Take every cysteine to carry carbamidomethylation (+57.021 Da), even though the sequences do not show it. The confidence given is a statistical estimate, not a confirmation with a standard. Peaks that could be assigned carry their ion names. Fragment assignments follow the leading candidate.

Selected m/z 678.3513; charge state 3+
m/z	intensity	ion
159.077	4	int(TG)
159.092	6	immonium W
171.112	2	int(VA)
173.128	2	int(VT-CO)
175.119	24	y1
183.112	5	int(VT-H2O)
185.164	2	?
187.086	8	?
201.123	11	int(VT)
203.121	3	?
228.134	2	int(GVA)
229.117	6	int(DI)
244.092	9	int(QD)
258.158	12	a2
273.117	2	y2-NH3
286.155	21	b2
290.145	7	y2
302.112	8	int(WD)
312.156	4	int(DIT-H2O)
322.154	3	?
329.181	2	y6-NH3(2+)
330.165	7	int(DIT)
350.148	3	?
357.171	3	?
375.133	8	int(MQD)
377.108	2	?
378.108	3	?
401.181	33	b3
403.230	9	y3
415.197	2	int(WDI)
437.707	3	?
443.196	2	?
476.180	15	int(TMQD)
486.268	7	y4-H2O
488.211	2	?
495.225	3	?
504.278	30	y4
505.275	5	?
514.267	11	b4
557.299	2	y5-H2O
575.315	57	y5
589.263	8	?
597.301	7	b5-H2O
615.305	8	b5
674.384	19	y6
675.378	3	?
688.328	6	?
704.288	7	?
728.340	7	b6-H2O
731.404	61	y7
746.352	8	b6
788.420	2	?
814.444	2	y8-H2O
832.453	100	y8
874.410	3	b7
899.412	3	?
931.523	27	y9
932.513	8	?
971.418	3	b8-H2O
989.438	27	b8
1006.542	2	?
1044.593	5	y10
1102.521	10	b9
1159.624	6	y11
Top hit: VWDITMQDLVTGVATLDR
Assignment confidence: 99%
Modified residues: none
Elemental formula: C89H145N23O29S
Calculated mass: 2032.0299 Da
Precursor mass error: +1.1 ppm
Protein: Phosphoribosylformylglycinamidine synthase (PSYICH_LOCUS4758, A0A9P0CKA6)
Protein positions: 801-818
Protein's organism: Psylliodes chrysocephalus

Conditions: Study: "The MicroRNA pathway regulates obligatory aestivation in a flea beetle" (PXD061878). The specimen is from Psylliodes chrysocephalus. Sample conditions: material: whole body, adult females (pool of 4). Protease for the digest: trypsin. The measurements used Q Exactive as the mass spectrometer and HCD for fragmentation.